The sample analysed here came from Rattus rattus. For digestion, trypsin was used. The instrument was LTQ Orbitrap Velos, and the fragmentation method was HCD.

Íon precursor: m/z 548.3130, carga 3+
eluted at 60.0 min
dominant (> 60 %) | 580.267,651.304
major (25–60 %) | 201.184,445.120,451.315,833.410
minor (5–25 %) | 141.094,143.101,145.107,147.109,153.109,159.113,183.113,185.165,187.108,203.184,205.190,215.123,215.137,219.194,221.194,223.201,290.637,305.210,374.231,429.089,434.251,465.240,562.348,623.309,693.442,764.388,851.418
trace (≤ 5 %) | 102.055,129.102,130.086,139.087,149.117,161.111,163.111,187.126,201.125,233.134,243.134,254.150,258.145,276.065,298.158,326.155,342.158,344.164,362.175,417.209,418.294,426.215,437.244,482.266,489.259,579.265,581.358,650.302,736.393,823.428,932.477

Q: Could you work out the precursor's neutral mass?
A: 1641.917 Da, calculated as (m/z − 1.00728) × 3.

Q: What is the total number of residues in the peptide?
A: Residue count: 9.

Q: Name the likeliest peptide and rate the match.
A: {"[+304.2054]-C[+57.0215]DAISVLEK[+304.2054]": 0.99}

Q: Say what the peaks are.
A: 580.267 -> b2, 651.304 -> b3, 833.410 -> b5-H2O, 451.315 -> y1, 465.240 -> b1, 764.388 -> b4, 159.113 -> int(SV-CO), 693.442 -> y3, 623.309 -> a3, 562.348 -> y2-H2O, 305.210 -> intact tag, 851.418 -> b5, 215.137 -> int(LE-CO), 183.113 -> int(IS-H2O), 187.108 -> int(SV), 736.393 -> a4, 932.477 -> b6-H2O, 243.134 -> int(LE), 437.244 -> a1, 102.055 -> immonium E, 823.428 -> a5, 201.125 -> int(IS)

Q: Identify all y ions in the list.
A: y1 and y3.

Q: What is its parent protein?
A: Cytoplasmic dynein 1 light intermediate chain 1 (Dync1li1, Q9QXU8, Rattus norvegicus), residues 247 to 255.

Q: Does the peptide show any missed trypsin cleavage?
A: Missed cleavages: none.